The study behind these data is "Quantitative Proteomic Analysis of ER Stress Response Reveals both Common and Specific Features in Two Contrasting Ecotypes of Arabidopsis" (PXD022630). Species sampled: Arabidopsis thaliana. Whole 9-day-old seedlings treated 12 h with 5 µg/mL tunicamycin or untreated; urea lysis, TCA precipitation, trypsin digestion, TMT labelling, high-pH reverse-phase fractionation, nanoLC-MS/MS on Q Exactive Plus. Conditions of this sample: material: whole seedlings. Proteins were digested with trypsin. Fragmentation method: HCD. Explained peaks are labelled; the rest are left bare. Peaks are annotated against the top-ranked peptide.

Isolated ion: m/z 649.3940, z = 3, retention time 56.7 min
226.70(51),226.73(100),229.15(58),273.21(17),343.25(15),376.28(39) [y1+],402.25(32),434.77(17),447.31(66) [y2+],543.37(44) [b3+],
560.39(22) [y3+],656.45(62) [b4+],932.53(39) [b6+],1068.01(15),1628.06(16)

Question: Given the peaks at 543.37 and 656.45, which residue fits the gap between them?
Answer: The observed gap, 113.08, agrees with the residue mass of leucine or isoleucine (L/I), 113.08.

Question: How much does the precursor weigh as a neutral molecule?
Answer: Neutral mass = 3 × (m/z − 1.00728) = 1945.160 Da.

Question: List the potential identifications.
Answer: [+229.1629]-TVLIM[+15.9949]ELINNIAK[+229.1629] - almost certain, 99%

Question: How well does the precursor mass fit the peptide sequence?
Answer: The theoretical value, m/z 649.3969, yields a relative error of -4.4 ppm.

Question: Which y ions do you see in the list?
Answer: y1, y2 and y3.

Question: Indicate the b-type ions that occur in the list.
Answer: b3, b4 and b6.